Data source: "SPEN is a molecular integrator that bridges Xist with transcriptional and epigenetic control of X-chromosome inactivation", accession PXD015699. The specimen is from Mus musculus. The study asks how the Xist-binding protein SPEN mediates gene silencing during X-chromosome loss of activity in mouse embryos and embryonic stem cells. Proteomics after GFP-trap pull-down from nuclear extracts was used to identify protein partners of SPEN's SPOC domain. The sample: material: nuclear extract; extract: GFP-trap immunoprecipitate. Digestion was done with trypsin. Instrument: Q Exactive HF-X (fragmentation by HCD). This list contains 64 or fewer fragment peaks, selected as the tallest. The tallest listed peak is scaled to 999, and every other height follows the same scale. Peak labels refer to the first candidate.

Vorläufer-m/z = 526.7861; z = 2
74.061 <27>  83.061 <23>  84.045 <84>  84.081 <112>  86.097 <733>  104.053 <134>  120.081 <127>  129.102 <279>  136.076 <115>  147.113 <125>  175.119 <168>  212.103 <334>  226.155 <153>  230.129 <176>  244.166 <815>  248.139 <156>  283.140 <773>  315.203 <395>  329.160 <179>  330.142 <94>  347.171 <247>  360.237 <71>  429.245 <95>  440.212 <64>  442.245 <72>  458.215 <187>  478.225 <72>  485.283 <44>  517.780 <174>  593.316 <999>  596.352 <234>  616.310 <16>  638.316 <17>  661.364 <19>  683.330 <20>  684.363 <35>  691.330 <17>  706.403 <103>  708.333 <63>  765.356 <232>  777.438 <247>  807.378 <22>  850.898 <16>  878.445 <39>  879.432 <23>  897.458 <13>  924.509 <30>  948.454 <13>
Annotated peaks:
m/z 84.045: immonium Q-NH3
m/z 86.097: immonium L/I
m/z 120.081: immonium F
m/z 175.119: y1
m/z 248.139: a2
m/z 329.160: b3-H2O
m/z 330.142: b3-NH3
m/z 347.171: b3
m/z 442.245: b4-H2O
m/z 517.780: parent-H2O^2
m/z 593.316: y5
m/z 706.403: y6
m/z 777.438: y7
m/z 878.445: b8
m/z 924.509: y8
Candidate peptides: {"QFAIPSHPR": "99%"}
Modifications: none; Organism: Mus musculus; Precursor neutral mass: 1051.558 Da